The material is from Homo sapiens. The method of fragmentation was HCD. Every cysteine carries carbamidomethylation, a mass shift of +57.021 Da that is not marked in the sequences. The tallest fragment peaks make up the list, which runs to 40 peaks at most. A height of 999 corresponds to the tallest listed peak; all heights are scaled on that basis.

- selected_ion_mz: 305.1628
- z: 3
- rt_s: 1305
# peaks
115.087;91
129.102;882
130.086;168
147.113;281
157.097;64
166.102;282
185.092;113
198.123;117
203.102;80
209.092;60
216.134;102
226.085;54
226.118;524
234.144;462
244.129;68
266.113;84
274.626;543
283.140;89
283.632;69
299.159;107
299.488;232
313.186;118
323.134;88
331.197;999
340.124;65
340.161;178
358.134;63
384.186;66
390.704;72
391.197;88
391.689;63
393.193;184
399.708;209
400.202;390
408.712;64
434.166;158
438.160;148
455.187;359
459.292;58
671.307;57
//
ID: PQNDKPSK (very strong)
PTMs: none; Elemental formula: C38H64N12O14; Calculated mass: 912.4665 Da; Explained intensity: 81%; Bond coverage: 7 of 7; Precursor neutral mass: 912.467 Da; Order not fixed by the main ion series: none
Annotation: 331.197 (y3), 129.102 (y1-H2O), 226.118 (b2), 234.144 (y2), 400.202 (y7-NH3 2+), 455.187 (b4), 166.102 (y3 2+), 147.113 (y1), 299.488 (p-NH3 3+), 399.708 (y7-H2O 2+), 340.161 (b3), 130.086 (y1-NH3), 438.160 (b4-NH3), 313.186 (y3-H2O), 198.123 (a2), 185.092 (int PS), 299.159 (p-H2O 3+), 216.134 (y2-H2O), 283.140 (b5-H2O 2+), 323.134 (b3-NH3), 283.632 (b5-NH3 2+), 244.129 (int DK), 384.186 (b7 2+), 157.097 (y3-H2O 2+), 408.712 (y7 2+), 358.134 (int QND), 209.092 (b2-NH3), 459.292 (y4)